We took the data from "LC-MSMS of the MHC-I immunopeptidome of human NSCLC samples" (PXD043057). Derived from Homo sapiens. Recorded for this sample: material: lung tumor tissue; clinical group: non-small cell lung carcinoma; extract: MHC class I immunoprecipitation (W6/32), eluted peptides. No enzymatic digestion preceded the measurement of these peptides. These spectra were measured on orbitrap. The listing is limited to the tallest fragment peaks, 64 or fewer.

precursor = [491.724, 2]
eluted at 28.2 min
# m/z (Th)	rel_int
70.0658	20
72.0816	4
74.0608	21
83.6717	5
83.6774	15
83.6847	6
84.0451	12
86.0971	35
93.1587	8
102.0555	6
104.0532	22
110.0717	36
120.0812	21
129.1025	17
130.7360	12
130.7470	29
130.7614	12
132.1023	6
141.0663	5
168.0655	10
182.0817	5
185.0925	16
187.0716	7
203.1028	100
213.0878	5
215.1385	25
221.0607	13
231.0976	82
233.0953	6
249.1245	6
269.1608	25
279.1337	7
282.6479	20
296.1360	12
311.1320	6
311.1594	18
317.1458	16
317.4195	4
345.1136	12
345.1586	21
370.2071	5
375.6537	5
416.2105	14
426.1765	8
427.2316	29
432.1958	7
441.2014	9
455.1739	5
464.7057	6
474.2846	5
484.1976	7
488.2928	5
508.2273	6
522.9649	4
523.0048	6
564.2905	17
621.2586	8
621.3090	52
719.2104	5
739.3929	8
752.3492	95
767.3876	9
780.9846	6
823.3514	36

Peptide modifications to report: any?
None to report.

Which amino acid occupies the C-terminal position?
Leucine or isoleucine, written L/I.

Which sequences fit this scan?
TEMGHGTHL (confidence 99%)

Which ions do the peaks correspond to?
132.1023: y1 +L
269.1608: y2 +H
370.2071: y3 +T
427.2316: y4 +G
564.2905: y5 +H
282.6479: y5++
621.3090: y6 +G
311.1594: y6++
752.3492: y7 +M
441.2014: y8++ +E
231.0976: b2 +TE
426.1765: b8++
432.1958: y8-H2O++
213.0878: b2-H2O
74.0608: a1
203.1028: a2
296.1360: int HGT
455.1739: int EMGH
84.0451: imm. E-H2O
86.0971: imm. L/I
102.0555: imm. E
104.0532: imm. M
110.0717: imm. H

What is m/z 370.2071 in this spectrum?
Ion y3 is the peak at m/z 370.2071: the last 3 residues (THL), charge 1+.